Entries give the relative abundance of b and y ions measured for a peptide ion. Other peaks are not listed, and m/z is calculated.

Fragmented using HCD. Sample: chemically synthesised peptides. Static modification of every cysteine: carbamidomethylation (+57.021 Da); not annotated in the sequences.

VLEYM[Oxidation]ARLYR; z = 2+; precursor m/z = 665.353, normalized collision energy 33
175.119=1000[y1] 213.160=780[b2] 338.182=150[y2] 339.706=70[y5^2+] 342.202=320[b3] 451.266=140[y3]
494.755=300[y7^2+] 505.266=40[b4] 559.277=40[y8^2+] 615.819=100[y9^2+] 678.405=50[y5] 825.440=30[y6]
879.439=60[b7] 992.523=30[b8] 1117.546=40[y8] 1155.587=130[b9]

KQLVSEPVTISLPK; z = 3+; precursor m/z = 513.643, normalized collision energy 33
147.113=60[y1] 244.166=720[y2] 257.161=30[b2] 329.710=10[y6^2+] 343.198=20[b6^2+] 357.250=80[y3]
370.245=80[b3] 379.245=20[y7^2+] 391.724=40[b7^2+] 427.771=320[y8^2+] 444.282=290[y4] 469.313=190[b4]
491.782=20[b9^2+] 492.292=10[y9^2+] 556.345=110[b5] 557.366=190[y5] 658.413=1000[y6] 685.388=1000[b6]
757.482=170[y7] 782.441=30[b7] 854.535=190[y8] 881.509=70[b8] 982.557=20[b9]

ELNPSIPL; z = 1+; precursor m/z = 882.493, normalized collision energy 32
243.134=110[b2] 342.239=1000[y3] 357.177=280[b3] 429.271=110[y4] 454.230=50[b4] 526.324=450[y5]
541.262=90[b5] 640.366=60[y6] 751.398=40[b7]

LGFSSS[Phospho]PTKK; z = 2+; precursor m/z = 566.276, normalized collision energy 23
147.113=440[y1] 171.113=220[b2] 275.208=80[y2] 318.181=200[b3] 405.213=160[b4] 473.308=380[y4]
481.223=1000[y8^2+] 509.734=960[y9^2+] 640.307=140[y5] 659.244=70[b6] 727.339=300[y6] 814.371=640[y7]
961.439=200[y8] 985.439=260[b9] 1018.461=290[y9]

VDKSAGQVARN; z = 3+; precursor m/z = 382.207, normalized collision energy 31
133.061=70[y1] 289.162=100[y2] 360.199=560[y3] 459.267=430[y4] 587.326=110[y5] 644.347=800[y6]
686.347=50[b7] 715.385=1000[y7] 802.417=40[y8]

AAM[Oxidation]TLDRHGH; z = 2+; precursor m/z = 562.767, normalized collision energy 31
143.081=177[b2] 156.077=1000[y1] 213.098=468[y2] 290.117=114[b3] 350.157=127[y3] 391.165=114[b4]
485.232=165[b9^2+] 491.730=734[y8^2+] 506.258=380[y4] 527.248=392[y9^2+] 621.285=367[y5] 734.369=165[y6]
775.377=139[b7] 835.417=494[y7] 912.436=165[b8] 969.457=443[b9]